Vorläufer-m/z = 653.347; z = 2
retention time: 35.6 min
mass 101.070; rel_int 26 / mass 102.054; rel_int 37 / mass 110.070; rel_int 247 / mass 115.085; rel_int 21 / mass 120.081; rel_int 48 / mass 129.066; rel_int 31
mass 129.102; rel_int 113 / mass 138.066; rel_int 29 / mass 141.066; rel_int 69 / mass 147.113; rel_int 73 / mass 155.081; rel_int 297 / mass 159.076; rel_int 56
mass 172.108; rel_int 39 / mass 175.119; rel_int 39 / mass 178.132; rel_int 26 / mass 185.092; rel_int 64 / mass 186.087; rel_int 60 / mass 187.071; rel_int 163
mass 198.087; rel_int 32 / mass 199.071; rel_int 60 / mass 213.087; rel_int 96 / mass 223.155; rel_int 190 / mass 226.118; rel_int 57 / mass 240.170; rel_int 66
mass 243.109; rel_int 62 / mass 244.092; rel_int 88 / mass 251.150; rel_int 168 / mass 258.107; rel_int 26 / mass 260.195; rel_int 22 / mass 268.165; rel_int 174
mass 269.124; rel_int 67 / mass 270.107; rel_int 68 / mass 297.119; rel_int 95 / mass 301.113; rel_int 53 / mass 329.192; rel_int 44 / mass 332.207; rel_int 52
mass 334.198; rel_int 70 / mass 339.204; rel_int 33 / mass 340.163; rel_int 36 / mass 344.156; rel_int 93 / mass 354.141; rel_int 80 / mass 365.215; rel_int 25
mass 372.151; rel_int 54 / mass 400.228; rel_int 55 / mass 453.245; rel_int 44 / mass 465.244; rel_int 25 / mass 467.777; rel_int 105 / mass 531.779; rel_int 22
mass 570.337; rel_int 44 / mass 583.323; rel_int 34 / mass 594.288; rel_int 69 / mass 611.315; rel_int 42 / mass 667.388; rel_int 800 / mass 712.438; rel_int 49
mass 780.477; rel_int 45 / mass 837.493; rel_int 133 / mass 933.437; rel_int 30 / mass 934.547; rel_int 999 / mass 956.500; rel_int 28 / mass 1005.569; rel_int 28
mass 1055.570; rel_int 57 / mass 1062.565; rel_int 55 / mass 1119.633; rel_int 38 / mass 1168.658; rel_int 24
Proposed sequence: GEGGAPGLPGIAGPR
Chance of being right: 0.99
Other contenders: none in contention
Modifications: none
Bonds covered: 11 of 14
Protein match: Collagen type III alpha 1 chain (COL3A1, A0A8C0MYN9)
Protein positions: 780-794
Organism: Canis lupus
Neutral mass: 1304.679 Da
Stretches of unproven order: G1-E2, G10-I11, G13-P14
Ion assignments: 101.070: GA-CO internal; 102.054: Imm-E; 129.066: GA internal; 155.081: PG internal; 159.076: a2; 175.119: y1; 186.087: GGA internal; 187.071: b2; 226.118: GAP internal; 244.092: b3; 268.165: PGL internal; 301.113: b4; 329.192: y3; 334.198: y7++; 339.204: APGL internal; 344.156: a5; 354.141: b5-H2O; 365.215: PGLP internal; 372.151: b5; 400.228: y4; 467.777: y10++; 570.337: y6; 667.388: y7; 780.477: y8; 837.493: y9; 934.547: y10; 1119.633: y13

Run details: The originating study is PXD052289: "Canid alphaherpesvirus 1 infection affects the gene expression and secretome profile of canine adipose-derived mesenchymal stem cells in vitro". The analysed material came from Canis lupus familiaris. The sample: material: secretome (conditioned medium) of adipose-derived mesenchymal stem cells; medium: DMEM low glucose. Protease for the digest: trypsin. Mass spectrometer: Q Exactive Plus.